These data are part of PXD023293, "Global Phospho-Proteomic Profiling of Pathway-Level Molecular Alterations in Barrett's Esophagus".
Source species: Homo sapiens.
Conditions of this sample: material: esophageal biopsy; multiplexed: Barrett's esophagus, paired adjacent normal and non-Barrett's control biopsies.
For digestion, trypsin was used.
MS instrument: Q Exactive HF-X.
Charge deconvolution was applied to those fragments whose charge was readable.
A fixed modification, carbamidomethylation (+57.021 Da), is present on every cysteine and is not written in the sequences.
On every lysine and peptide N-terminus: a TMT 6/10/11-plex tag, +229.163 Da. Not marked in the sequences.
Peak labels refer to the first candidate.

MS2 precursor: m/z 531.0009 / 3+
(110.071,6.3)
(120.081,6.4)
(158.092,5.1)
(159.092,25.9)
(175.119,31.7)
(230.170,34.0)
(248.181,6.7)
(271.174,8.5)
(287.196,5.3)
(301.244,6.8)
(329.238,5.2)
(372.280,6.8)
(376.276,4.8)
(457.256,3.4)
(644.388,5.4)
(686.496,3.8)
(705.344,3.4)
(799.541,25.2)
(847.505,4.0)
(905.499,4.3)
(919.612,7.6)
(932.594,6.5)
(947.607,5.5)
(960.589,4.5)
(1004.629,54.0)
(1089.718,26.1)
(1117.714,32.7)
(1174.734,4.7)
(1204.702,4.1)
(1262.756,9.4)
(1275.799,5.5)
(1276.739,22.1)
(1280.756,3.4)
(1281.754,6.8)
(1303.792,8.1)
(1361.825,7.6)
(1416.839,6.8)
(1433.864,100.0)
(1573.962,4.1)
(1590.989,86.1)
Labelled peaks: 175.119 is y1 +R; 644.388 is y5; 905.499 is y7 +NF; 1262.756 is y8 +K; 329.238 is b1 +V; 686.496 is b2 +K; 947.607 is b4 +NF; 1004.629 is b5 +G; 1117.714 is b6 +I; 1303.792 is b7 +W; 158.092 is y1-NH3; 271.174 is y2-NH3; 457.256 is y3-NH3; 301.244 is a1; 919.612 is a4; 1089.718 is a6; 1275.799 is a7; 1590.989 is prec; 120.081 is immonium F; 159.092 is immonium W; 230.170 is intact tag
Candidate: VKNFGIWLR
Certainty: 0.99
Modified residues: only the fixed ones | Molecular formula: C71[13C]8H125N17[15N]2O15 | Calculated monoisotopic mass: 1589.9812 Da | Precursor mass error: -0.2 ppm | Intensity explained: 62% | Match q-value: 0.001 | From protein: Large ribosomal subunit protein eL20 (RPL18A, Q02543) | Observed mass: 1589.981 Da | Residues whose order the peaks leave open: N3-F4